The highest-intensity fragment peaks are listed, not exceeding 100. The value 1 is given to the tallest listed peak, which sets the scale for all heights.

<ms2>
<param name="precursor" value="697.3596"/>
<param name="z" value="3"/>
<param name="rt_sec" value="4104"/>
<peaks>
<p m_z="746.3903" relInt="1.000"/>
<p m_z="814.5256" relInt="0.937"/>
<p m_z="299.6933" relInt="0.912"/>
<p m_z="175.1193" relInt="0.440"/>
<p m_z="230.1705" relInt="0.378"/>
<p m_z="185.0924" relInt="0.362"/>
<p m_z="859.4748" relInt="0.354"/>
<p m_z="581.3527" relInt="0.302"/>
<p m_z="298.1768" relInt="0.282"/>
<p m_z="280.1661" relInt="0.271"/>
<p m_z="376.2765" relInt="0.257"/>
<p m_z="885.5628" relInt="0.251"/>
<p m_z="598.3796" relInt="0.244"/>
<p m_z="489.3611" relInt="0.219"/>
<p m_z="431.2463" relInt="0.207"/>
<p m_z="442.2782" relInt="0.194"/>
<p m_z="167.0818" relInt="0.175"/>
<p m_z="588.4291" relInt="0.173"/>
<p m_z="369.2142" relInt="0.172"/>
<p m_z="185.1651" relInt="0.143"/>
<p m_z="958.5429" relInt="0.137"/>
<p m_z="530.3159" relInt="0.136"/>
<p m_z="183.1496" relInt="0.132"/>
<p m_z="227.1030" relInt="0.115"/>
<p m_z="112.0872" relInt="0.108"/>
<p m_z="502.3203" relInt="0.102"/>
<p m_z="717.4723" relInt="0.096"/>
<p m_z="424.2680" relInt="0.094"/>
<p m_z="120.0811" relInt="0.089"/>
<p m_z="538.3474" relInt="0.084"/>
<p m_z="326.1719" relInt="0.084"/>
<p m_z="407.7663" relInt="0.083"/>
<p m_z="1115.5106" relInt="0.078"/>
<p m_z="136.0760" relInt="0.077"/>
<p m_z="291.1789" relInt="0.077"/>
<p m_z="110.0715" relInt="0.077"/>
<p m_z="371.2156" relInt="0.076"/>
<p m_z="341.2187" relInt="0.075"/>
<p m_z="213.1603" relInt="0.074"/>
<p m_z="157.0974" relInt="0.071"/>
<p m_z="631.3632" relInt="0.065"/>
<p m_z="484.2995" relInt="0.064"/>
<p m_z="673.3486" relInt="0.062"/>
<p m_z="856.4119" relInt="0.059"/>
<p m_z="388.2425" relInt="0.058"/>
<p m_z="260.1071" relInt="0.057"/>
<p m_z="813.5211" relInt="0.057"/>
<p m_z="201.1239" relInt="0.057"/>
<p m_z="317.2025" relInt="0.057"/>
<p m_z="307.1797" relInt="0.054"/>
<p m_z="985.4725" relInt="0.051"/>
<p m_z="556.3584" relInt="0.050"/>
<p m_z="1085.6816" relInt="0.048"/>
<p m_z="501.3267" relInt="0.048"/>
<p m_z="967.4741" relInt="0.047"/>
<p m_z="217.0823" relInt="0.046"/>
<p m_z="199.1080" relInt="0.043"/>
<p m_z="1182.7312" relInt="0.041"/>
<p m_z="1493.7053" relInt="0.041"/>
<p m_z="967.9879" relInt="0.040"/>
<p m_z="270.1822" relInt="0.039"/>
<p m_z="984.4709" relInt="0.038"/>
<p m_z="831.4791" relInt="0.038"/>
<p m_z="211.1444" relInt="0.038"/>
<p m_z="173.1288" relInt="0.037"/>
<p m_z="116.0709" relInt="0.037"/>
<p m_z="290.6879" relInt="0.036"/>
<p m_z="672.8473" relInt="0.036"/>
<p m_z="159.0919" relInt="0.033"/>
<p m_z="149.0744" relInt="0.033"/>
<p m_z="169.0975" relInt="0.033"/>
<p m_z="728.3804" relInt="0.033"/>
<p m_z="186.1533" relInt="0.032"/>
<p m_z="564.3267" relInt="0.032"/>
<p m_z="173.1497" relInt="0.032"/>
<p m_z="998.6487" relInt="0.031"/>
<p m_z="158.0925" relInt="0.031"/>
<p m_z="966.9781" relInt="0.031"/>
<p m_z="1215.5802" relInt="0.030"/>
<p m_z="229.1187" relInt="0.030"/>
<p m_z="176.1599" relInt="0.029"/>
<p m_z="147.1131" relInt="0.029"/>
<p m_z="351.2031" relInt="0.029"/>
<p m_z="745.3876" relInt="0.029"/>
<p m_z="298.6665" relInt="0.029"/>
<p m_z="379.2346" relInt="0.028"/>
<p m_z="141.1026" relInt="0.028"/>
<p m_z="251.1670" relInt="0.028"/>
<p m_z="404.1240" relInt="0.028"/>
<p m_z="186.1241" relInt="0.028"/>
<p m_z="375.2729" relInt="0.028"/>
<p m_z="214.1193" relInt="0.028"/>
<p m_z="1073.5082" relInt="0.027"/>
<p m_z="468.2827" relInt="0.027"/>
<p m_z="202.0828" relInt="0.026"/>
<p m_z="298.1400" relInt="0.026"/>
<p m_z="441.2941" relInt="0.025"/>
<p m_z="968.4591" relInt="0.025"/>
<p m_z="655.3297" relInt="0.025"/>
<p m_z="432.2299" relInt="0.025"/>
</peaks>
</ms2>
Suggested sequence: [TMT6plex]-SNVTDLVMQC[Carbamidomethyl]DPLGRR (confidence 99%)
PTMs: a TMT 6/10/11-plex tag on the N-terminus and carbamidomethylation on C10; Formula: C83[13C]4H149N26[15N]O28S2; Order not fixed by the main ion series: M8-D11, G14-R15
Interpreted peaks: 112.0872 is immonium R-NH3; 158.0925 is y1-NH3+; 173.1288 is int VT-CO; 175.1193 is y1+; 183.1496 is int PL-CO; 185.1651 is int LV-CO; 186.1241 is int NV-CO; 201.1239 is int VT; 211.1444 is int PL; 213.1603 is int LV; 214.1193 is int NV; 217.0823 is int TD; 229.1187 is int DL; 230.1705 is tag ion; 251.1670 is y4++; 260.1071 is int MQ; 291.1789 is y5-NH3++; 299.6933 is y5++; 317.2025 is b1+; 326.1719 is int DPL; 371.2156 is y3-NH3+; 388.2425 is y3+; 404.1240 is int QC[Carbamidomethyl]D; 424.2680 is int PLGR; 431.2463 is b2+; 484.2995 is y4-NH3+; 501.3267 is y4+; 502.3203 is a3+; 530.3159 is b3+; 581.3527 is y5-NH3+; 598.3796 is y5+; 631.3632 is b4+; 672.8473 is y11++; 728.3804 is b5-H2O+; 746.3903 is b5+; 831.4791 is a6+; 856.4119 is y7-NH3+; 859.4748 is b6+; 958.5429 is b7+; 984.4709 is y8-NH3+; 1115.5106 is y9-NH3+

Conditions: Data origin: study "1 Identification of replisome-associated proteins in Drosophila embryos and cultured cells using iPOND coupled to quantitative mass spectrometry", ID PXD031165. Sample: Drosophila melanogaster. Sample conditions: extract: iPOND streptavidin pull-down of EdU-labelled nascent chromatin; multiplexed conditions: EdU pulse and thymidine chase replicates. The enzyme used for digestion was trypsin. Fragment ions were generated by HCD.